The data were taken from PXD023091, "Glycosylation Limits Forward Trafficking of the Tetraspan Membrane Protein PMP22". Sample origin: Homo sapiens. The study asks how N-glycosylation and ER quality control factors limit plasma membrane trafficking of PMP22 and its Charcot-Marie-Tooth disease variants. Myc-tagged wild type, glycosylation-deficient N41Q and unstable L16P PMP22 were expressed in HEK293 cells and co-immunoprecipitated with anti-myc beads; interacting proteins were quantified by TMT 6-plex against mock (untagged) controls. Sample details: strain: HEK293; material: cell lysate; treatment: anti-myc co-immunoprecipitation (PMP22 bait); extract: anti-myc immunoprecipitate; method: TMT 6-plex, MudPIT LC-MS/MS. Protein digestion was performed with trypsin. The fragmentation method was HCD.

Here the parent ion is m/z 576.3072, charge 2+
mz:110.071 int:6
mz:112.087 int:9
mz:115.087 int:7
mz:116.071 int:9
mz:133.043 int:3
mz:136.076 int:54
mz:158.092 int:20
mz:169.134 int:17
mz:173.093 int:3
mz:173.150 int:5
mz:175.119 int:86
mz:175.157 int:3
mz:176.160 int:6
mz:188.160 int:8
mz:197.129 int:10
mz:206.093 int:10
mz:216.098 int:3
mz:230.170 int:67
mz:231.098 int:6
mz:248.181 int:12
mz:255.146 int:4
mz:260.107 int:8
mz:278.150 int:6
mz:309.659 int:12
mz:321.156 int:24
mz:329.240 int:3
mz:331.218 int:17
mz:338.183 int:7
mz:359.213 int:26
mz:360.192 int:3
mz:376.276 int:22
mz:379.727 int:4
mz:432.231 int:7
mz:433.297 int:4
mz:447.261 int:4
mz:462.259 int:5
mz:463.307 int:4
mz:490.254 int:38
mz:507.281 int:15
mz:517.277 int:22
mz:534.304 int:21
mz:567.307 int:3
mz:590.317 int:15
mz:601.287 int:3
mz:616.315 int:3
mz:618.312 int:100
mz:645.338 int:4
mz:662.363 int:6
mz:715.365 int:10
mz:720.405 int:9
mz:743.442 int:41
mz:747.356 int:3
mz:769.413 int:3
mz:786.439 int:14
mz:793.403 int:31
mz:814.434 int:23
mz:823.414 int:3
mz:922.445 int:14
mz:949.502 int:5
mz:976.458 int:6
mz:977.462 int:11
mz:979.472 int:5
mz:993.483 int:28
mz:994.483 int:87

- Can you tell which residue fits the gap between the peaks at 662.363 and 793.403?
  Between the peaks lies a gap of 131.040, matching methionine (M), for which the residue mass is 131.040.

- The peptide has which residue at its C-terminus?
  The residue is arginine (R).

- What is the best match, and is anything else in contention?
  #1 (+229.16)-EMQPVYR	confident, 99%

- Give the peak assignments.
  imm R-NH3 112.087 | imm Y 136.076 | y1-NH3 158.092 | int(PV-CO) 169.134 | y1 175.119 | int(PV) 197.129 | whole tag 230.170 | int(MQ) 260.107 | y2-NH3 321.156 | a1 331.218 | y2 338.183 | b1 359.213 | int(PVY) 360.192 | a2 462.259 | b2 490.254 | y4-NH3 517.277 | y4 534.304 | p-H2O²⁺ 567.307 | a3 590.317 | b3-NH3 601.287 | b3 618.312 | y5-NH3 645.338 | y5 662.363 | b4 715.365 | a5 786.439 | y6 793.403 | b5 814.434

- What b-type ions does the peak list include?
  b1, b2, b3, b4 and b5.

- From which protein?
  Xyloside xylosyltransferase 1 (XXYLT1, Q8NBI6), residues 256 to 262.